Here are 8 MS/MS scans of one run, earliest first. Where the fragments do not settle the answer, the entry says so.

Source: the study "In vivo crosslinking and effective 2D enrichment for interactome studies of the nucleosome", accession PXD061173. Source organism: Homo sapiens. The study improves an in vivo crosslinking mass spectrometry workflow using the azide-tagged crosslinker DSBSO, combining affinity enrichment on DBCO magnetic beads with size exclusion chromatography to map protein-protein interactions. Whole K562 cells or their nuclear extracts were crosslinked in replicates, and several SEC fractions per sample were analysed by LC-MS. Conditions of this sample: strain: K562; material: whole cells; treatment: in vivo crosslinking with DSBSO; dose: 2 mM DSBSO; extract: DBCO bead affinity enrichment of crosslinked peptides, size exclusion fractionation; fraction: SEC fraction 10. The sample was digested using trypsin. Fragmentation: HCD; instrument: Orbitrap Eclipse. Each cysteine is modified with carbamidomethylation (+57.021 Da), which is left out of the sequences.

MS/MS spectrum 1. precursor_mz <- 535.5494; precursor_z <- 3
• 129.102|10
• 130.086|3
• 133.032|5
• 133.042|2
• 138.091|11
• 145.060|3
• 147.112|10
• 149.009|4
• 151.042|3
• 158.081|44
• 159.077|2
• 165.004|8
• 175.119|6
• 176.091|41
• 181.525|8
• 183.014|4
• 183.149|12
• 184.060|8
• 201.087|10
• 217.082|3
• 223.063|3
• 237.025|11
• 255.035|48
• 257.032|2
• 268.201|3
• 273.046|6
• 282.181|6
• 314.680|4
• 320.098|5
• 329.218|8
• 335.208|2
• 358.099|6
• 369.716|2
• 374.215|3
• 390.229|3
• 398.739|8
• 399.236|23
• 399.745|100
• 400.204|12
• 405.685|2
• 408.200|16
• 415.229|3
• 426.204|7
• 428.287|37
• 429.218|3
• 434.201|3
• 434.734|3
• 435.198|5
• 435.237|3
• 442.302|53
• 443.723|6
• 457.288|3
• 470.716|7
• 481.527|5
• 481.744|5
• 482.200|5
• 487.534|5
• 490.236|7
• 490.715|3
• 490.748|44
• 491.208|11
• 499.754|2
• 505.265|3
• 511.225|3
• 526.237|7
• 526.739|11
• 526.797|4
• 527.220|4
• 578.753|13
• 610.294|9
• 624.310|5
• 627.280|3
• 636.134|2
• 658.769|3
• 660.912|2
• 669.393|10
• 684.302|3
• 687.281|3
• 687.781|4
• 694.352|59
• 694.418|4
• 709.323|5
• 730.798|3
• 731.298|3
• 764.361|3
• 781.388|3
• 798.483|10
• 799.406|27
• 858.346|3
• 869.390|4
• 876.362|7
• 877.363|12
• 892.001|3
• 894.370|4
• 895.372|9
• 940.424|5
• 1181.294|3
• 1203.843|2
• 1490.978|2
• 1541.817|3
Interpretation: GSSGCSEAGGAGHEEGR
Assignment confidence: very likely, 90%
PTMs: only the fixed ones
Molecular formula: C59H93N23O28S
Precursor error: -1.1 ppm
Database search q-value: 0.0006
Annotated peaks:
133.042: C(cam) immonium
145.060: b2
175.119: y1
435.198: y9^2
470.716: y10^2
487.534: y15^3
526.237: y11-H2O^2
578.753: y12^2
627.280: y5
658.769: y13^2
684.302: y6
687.281: y14^2
687.781: y14^2 M+1
730.798: y15^2
731.298: y15^2 M+1
869.390: y9
940.424: y10

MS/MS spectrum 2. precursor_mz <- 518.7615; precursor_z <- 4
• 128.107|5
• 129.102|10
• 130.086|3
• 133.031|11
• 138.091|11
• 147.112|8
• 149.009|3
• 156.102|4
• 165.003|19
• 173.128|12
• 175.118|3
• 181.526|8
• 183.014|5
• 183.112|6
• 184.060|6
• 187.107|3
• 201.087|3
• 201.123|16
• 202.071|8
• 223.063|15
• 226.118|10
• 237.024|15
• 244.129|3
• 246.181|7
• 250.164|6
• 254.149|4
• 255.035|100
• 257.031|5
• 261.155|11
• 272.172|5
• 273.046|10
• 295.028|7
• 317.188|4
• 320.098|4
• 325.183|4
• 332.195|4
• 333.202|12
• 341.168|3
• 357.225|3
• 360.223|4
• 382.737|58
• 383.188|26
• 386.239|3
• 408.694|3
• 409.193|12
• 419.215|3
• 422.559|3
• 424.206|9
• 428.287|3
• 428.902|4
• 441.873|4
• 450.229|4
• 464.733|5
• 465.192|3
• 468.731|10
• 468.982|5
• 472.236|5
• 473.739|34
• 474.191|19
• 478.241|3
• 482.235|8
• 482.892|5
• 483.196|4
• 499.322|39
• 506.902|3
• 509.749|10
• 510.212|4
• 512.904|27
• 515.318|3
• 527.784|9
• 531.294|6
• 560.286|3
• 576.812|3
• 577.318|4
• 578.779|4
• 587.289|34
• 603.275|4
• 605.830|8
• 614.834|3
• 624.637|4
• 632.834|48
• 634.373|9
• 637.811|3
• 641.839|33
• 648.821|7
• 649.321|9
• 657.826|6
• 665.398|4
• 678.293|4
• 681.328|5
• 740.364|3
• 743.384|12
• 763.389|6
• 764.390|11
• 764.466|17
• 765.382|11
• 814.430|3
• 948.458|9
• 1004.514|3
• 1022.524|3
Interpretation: unidentified

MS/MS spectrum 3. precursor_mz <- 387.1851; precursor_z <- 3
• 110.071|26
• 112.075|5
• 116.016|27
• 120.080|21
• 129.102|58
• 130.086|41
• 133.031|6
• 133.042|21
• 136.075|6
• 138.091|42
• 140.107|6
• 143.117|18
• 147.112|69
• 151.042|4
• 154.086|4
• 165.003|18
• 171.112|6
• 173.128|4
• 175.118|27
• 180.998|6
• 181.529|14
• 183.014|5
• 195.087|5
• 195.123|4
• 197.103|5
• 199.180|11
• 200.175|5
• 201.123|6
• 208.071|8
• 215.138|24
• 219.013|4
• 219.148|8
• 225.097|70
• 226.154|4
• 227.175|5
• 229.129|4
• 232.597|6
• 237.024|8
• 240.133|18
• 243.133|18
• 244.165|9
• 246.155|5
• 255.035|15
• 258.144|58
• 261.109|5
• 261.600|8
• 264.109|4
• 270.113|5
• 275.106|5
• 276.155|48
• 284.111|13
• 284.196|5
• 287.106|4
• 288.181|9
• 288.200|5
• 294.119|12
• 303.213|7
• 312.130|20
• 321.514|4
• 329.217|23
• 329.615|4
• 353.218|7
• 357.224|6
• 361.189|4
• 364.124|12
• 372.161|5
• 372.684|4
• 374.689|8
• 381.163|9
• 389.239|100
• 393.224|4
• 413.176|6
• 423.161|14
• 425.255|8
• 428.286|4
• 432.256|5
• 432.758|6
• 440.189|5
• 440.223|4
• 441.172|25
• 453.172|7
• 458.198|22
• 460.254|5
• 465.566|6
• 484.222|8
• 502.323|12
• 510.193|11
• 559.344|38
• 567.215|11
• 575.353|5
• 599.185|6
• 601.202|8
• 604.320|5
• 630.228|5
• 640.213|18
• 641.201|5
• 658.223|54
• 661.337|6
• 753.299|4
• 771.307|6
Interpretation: SHSECGIIEK
Assignment confidence: near certain, 99%
PTMs: only the fixed ones
Molecular formula: C47H78N14O18S
Precursor error: -0.4 ppm
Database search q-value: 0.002
Annotated peaks:
110.071: H immonium
129.102: y1-H2O
130.086: y1-NH3
133.042: C(cam) immonium
143.117: internal-GI-CO
147.112: y1
171.112: internal-GI
195.123: y3^2
197.103: a2
199.180: internal-II-CO
215.138: internal-IE-CO
225.097: b2
227.175: internal-II
243.133: internal-IE
258.144: y2-H2O
276.155: y2
284.196: internal-GII
294.119: b3-H2O
312.130: b3
329.615: b6^2
389.239: y3
413.176: a4
423.161: b4-H2O
441.172: b4
502.323: y4
559.344: y5
601.202: b5
630.228: a6
640.213: b6-H2O
658.223: b6
753.299: b7-H2O
771.307: b7

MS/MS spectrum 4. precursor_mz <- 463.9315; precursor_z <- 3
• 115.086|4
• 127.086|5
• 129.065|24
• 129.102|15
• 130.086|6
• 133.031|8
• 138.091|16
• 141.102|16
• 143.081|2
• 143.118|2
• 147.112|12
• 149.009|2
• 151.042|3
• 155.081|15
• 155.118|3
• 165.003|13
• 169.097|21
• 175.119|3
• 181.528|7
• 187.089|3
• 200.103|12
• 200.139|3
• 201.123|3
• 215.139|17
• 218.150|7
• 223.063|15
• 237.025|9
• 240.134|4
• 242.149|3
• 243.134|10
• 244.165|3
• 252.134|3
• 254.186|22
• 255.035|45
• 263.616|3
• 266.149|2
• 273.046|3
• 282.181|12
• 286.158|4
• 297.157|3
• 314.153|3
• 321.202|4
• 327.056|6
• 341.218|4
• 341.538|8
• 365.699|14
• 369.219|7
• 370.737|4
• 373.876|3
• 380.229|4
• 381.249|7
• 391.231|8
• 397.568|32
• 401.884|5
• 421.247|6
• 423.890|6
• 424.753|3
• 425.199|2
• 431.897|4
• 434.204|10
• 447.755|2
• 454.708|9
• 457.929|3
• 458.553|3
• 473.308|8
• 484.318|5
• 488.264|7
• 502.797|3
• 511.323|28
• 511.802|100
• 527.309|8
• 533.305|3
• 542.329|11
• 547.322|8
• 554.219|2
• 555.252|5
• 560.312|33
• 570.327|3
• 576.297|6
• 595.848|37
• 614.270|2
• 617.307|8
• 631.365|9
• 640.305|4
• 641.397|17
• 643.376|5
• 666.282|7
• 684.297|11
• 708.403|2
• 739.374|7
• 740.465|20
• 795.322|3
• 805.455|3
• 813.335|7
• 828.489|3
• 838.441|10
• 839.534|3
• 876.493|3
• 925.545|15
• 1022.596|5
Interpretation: GAAPAPPGKTGPAVAK
Assignment confidence: near certain, 99%
PTMs: none
Molecular formula: C62H104N18O18
Precursor error: -3.5 ppm
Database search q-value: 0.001
Annotated peaks:
129.065: b2
129.102: y1-H2O
130.086: y1-NH3
147.112: y1
200.103: b3
200.139: y2-H2O
201.123: y2-NH3
218.150: y2
240.134: internal-AAP
242.149: internal-AVA
252.134: internal-PPG
266.149: internal-PAP
297.157: b4
365.699: b9-NH3^2
380.229: internal-PPGK
397.568: y13^3
421.247: y14^3
457.929: precursor-H2O^3
502.797: y11-H2O^2
511.802: y11^2
542.329: y6
547.322: y12^2
595.848: y13^2
631.365: y14^2
643.376: y7
828.489: y9
925.545: y10
1022.596: y11

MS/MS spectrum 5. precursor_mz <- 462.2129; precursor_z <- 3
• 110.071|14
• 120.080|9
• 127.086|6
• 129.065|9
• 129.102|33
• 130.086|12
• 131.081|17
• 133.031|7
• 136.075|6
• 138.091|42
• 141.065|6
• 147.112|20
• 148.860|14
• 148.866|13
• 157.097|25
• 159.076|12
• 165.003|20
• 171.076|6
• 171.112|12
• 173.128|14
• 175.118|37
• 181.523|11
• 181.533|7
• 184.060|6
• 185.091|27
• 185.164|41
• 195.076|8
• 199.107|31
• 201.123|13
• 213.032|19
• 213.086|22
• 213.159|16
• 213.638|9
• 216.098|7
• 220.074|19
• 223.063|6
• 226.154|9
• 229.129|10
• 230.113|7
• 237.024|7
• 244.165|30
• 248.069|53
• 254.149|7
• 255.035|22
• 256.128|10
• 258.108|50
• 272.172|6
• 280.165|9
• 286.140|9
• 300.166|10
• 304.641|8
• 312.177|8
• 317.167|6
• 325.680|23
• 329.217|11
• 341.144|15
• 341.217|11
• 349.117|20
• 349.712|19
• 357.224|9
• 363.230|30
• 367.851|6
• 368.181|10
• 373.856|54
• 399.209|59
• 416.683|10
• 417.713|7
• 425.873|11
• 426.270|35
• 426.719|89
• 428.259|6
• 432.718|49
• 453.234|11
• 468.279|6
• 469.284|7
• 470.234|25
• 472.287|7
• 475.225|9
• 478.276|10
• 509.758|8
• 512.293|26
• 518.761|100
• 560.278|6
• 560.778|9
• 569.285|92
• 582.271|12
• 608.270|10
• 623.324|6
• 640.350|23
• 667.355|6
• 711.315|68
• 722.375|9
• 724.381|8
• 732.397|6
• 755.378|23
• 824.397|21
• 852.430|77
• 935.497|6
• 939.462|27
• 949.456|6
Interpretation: SCTPSPDQISHR
Assignment confidence: near certain, 99%
PTMs: only the fixed ones
Molecular formula: C55H89N19O21S
Precursor error: -2.3 ppm
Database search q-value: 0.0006
Annotated peaks:
110.071: H immonium
175.118: y1
220.074: a2
248.069: b2
286.140: internal-TPS
312.177: y2
341.144: internal-PDQ
349.117: b3
399.209: y3
417.713: y7-H2O^2
426.719: y7^2
470.234: y8^2
509.758: y9-H2O^2
512.293: y4
518.761: y9^2
560.278: y10-H2O^2
569.285: y10^2
623.324: y5-NH3
640.350: y5
755.378: y6
852.430: y7
939.462: y8

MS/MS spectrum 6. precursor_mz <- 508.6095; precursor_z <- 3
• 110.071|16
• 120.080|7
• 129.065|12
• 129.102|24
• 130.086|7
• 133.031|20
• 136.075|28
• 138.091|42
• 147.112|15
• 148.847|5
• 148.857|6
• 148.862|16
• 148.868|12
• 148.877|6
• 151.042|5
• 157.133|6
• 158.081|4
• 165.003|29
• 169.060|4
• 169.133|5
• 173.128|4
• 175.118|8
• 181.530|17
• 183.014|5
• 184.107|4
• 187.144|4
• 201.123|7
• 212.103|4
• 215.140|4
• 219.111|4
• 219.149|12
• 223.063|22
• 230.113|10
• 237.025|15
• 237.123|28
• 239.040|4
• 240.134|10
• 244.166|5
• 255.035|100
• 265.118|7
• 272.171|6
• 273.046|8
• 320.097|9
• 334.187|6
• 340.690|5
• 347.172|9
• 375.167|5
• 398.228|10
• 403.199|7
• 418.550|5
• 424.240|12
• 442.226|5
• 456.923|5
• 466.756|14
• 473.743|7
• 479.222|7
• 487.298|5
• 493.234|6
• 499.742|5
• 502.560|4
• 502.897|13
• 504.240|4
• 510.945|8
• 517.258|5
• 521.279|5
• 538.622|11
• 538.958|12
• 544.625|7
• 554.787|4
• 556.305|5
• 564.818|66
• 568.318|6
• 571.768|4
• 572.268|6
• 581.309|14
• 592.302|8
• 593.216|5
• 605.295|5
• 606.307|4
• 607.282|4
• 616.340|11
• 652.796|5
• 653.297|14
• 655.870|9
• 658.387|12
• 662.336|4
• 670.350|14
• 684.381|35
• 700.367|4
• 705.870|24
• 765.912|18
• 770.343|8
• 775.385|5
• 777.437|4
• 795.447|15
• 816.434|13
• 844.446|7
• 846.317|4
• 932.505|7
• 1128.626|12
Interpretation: IAKTHEDIEAQIR
Assignment confidence: very likely, 90%
PTMs: none
Molecular formula: C65H110N20O22
Precursor error: -2.4 ppm
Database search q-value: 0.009
Annotated peaks:
110.071: H immonium
157.133: a2
175.118: y1
340.690: b6^2
487.298: y4
554.787: b10^2
606.307: y10^2
616.340: y5
670.350: y11^2
705.870: y12^2
844.446: y7

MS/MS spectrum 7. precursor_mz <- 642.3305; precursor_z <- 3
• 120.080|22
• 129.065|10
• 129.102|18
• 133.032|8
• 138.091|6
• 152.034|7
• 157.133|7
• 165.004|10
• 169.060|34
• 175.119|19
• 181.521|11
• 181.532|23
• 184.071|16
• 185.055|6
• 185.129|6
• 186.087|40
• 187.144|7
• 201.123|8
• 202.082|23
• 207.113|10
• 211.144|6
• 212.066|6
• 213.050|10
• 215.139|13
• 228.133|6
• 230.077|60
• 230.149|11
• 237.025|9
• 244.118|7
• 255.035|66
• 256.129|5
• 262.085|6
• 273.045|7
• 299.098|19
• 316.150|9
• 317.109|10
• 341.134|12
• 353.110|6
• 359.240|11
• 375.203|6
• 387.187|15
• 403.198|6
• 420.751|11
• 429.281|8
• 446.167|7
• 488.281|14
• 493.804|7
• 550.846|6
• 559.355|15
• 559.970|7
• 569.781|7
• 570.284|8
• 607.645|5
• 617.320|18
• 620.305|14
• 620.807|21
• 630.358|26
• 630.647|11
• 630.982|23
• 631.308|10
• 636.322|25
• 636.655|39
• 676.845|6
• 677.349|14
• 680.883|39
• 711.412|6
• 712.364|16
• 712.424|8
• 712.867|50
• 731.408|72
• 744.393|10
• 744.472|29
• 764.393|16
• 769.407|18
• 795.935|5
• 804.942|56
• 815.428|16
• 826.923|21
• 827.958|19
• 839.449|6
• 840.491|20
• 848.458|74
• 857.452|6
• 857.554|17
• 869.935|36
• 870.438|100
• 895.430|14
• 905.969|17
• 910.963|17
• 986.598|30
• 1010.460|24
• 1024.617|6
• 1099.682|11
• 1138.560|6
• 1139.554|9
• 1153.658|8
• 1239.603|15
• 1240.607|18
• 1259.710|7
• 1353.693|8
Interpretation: NDSFTTCIELGKSLLAR
Assignment confidence: near certain, 99%
PTMs: only the fixed ones
Molecular formula: C82H137N23O28S
Precursor error: -1.4 ppm
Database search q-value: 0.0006
Annotated peaks:
120.080: F immonium
175.119: y1
202.082: a2
212.066: b2-H2O
213.050: b2-NH3
230.077: b2
299.098: b3-H2O
317.109: b3
359.240: y3
429.281: y8^2
446.167: b4-H2O
493.804: y9^2
559.355: y5
630.358: y11^2
636.322: precursor-H2O^3
636.655: precursor-NH3^3
680.883: y12^2
731.408: y13^2
744.472: y7
795.935: y14-H2O^2
804.942: y14^2
839.449: y15-H2O^2
848.458: y15^2
857.554: y8
905.969: y16^2
986.598: y9
1099.682: y10
1259.710: y11

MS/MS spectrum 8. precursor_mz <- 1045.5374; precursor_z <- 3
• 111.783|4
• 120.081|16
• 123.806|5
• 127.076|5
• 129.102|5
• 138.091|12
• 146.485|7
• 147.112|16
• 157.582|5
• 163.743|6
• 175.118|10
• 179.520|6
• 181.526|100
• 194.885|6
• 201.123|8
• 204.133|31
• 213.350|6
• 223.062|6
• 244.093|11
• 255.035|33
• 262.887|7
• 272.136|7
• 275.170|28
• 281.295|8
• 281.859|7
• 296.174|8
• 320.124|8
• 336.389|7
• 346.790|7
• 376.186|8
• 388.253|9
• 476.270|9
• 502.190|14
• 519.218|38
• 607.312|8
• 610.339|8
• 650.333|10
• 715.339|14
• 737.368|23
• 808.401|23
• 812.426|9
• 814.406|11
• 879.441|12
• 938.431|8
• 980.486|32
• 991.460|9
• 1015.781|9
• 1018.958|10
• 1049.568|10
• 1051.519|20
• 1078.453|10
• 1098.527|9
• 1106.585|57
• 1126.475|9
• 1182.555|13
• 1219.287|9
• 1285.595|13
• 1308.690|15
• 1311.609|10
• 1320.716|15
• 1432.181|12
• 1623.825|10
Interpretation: GFDQAPVVDEAGVILGM[+15.9949]VTLGNM[+15.9949]LSSLLAGK
Assignment confidence: very likely, 90%
PTMs: oxidation on M17 and oxidation on M23
Molecular formula: C137H228N34O45S2
Precursor error: -4.3 ppm
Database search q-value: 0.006
Annotated peaks:
120.081: F immonium
129.102: y1-H2O
138.091: y3^2
147.112: y1
204.133: y2
275.170: y3
320.124: b3
388.253: y4
502.190: b5-NH3
519.218: b5
610.339: y12^2
715.339: b7
812.426: y16^2
814.406: b8
1049.568: y10
1106.585: y11
1285.595: b13
1308.690: y26^2
1320.716: y13
1623.825: y16